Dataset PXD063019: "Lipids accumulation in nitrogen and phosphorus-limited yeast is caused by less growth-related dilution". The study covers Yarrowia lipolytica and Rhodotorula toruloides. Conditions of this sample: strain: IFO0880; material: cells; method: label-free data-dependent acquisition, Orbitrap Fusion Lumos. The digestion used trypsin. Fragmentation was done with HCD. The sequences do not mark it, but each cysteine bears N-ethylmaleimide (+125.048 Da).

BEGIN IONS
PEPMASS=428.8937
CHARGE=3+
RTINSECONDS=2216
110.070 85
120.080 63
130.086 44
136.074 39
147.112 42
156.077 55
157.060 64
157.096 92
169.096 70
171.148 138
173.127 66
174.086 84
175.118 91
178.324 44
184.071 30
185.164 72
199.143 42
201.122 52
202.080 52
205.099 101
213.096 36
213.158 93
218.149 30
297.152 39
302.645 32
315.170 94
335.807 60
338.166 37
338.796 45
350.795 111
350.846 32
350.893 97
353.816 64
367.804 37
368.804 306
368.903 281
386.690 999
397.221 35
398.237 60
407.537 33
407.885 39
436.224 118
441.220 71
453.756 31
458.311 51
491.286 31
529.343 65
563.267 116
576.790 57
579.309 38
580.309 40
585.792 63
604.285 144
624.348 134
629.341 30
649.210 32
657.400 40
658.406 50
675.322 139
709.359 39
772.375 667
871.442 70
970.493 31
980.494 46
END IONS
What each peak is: {"110.070": "immonium H", "136.074": "immonium Y", "169.096": "int(PA)", "171.148": "int(VV-CO)", "173.127": "int(SI-CO)", "174.086": "a2+", "175.118": "y1+", "184.071": "b2-H2O+", "185.164": "int(IV-CO)", "199.143": "int(VV)", "201.122": "int(SI)", "202.080": "b2+", "213.158": "int(IV)", "297.152": "b3-H2O+", "302.645": "y4++", "315.170": "b3+", "338.166": "y5++", "386.690": "y6++", "436.224": "y7++", "441.220": "y3+", "604.285": "y4+", "675.322": "y5+", "772.375": "y6+", "871.442": "y7+"}
Hits:
1. NSIVVPAYHER (firm)
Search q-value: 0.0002; Residues the ladder does not order: N1-S2, H9-E10